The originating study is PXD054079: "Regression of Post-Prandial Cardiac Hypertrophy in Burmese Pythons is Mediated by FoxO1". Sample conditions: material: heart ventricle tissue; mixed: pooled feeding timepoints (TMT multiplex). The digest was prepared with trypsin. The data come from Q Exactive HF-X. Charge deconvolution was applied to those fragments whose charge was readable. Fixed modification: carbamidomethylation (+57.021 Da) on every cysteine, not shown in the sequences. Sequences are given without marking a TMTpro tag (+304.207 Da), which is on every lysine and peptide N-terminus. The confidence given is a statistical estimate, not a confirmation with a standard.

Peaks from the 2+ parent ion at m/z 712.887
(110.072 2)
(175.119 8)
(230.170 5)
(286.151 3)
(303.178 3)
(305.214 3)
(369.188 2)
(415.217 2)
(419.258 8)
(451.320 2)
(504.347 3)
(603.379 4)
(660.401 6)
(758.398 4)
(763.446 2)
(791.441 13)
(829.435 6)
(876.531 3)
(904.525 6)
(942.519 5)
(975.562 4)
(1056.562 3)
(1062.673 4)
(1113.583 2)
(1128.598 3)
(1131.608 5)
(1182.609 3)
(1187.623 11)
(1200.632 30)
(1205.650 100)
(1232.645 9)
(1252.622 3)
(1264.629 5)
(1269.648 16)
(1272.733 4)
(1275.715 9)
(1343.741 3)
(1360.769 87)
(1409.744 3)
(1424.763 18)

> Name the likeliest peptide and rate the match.
NLAGMIAM(ox)QR [high]

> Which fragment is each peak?
175.119  y1
303.178  y2
419.258  b1
603.379  b3
660.401  b4
791.441  b5
904.525  b6
975.562  b7
286.151  y2-NH3
758.398  y7-CH4SO
829.435  y8-CH4SO
942.519  y9-CH4SO
1232.645  b9-H2O
504.347  a2
763.446  a5
876.531  a6
1424.763  precursor
305.214  tag ion